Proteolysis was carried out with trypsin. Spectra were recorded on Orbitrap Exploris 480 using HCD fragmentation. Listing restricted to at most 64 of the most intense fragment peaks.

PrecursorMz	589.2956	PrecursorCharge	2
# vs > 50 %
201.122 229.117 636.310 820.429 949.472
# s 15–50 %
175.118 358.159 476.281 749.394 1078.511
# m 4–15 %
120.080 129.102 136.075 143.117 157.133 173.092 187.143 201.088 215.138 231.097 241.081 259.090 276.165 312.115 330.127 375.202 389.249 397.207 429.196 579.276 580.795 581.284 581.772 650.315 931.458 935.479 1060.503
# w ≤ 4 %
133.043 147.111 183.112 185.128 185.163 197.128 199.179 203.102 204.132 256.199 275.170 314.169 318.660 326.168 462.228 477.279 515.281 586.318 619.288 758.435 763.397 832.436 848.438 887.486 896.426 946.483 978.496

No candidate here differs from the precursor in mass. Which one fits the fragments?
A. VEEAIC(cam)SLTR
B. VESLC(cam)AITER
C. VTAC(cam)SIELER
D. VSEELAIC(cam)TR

Final answer: A, VEEAIC(cam)SLTR. Matched b and y fragment ions: 14 for A, 4 for B, 3 for C and 3 for D.

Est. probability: 0.99
Fragment annotation:
C(cam) immonium: 133.043
int(AI-CO): 157.133
int(EA-CO): 173.092
y(1): 175.118
int(AI): 185.128
int(LT-CO): 187.143
int(LT-H2O): 197.128
int(EA): 201.088
a(2): 201.122
int(LT): 215.138
b(2): 229.117
int(EE-CO): 231.097
int(EE-H2O): 241.081
int(EE): 259.090
y(2): 276.165
int(EEA-H2O): 312.115
int(EAI): 314.169
y(5)(2+): 318.660
int(EEA): 330.127
b(3): 358.159
y(6)(2+): 375.202
y(3): 389.249
b(4): 429.196
y(4): 476.281
y(5)-NH3: 619.288
y(5): 636.310
y(6): 749.394
y(7): 820.429
y(8)-H2O: 931.458
y(8): 949.472
y(9)-H2O: 1060.503
y(9): 1078.511